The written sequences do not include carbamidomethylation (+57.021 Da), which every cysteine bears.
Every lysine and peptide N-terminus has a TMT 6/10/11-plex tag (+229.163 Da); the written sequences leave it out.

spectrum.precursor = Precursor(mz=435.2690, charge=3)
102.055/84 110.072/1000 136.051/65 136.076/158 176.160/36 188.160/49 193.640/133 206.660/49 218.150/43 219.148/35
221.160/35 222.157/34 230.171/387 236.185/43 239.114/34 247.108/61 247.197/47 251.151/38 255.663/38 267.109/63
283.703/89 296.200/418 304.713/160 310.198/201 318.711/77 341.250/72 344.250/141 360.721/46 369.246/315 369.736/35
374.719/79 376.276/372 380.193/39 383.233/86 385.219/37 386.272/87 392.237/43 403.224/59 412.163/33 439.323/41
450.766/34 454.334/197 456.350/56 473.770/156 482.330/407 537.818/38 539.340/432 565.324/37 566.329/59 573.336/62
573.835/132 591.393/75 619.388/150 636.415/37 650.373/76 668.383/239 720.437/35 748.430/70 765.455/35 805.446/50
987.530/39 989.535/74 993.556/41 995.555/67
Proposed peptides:
1. RLGADWK (fair, 70%)
2. RLWAGDK (speculative, 20%)
More than one sequence is compatible with the scan.
Fragment assignments (first sequence):
376.276 y1
748.430 y4
374.719 y4²⁺
805.446 y5
403.224 y5²⁺
386.272 b1
193.640 b1²⁺
450.766 y6-H2O²⁺
482.330 b2-NH3
230.171 whole tag

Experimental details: The analysed material came from Mus musculus. Sample details: material: skeletal muscle. The protease used was trypsin. Which instrument? Q Exactive HF.